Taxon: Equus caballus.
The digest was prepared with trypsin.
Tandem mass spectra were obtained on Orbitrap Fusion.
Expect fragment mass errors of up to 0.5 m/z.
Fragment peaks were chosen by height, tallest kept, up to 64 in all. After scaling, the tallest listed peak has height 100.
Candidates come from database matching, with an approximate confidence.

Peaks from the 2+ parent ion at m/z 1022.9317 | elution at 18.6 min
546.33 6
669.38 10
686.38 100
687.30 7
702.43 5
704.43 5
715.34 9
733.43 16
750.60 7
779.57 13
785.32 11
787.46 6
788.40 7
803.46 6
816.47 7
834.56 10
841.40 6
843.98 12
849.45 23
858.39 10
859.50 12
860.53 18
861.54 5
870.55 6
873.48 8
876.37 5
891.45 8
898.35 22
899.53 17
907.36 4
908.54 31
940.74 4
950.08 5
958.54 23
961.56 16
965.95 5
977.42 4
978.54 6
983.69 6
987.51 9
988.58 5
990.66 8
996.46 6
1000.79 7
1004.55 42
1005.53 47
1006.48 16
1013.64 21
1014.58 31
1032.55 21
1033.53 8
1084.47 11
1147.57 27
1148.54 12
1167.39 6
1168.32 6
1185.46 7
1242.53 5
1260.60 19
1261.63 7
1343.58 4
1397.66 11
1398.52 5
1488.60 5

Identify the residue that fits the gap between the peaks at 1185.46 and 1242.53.
The match is glycine (G): gap 57.07, residue mass 57.02.

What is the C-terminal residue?
Lysine [K].

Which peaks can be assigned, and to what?
908.54 = y15(2+); 1147.57 = y10; 898.35 = b7; 1032.55 = y9; 1260.60 = y11; 860.53 = y7; 961.56 = y8; 779.57 = y13(2+); 1148.54 = y10 isotope; 843.98 = y14(2+); 785.32 = b6; 1084.47 = b9; 1397.66 = y12; 1033.53 = y9 isotope; 1261.63 = y11 isotope; 1185.46 = b10; 996.46 = b8-NH3; 803.46 = y6; 870.55 = a7; 1488.60 = b13-H2O; 702.43 = y5; 965.95 = y16(2+); 1242.53 = b11; 861.54 = y7 isotope; 1398.52 = y12 isotope; 1343.58 = b12

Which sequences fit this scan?
NDEEC(+57.02)HLDATGTYTQYK
Confidence: almost certain, 99%

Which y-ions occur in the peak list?
y5, y6, y7, y8, y9, y10, y11, y12, y13, y14, y15 and y16.

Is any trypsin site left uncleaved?
Zero.

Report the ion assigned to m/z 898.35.
At m/z 898.35 the ion is b7, which denotes the first 7 residues (NDEECHL), charge 1+.

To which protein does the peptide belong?
Integrin beta (ITGB4, A0A9L0RKR0), residues 284 to 300.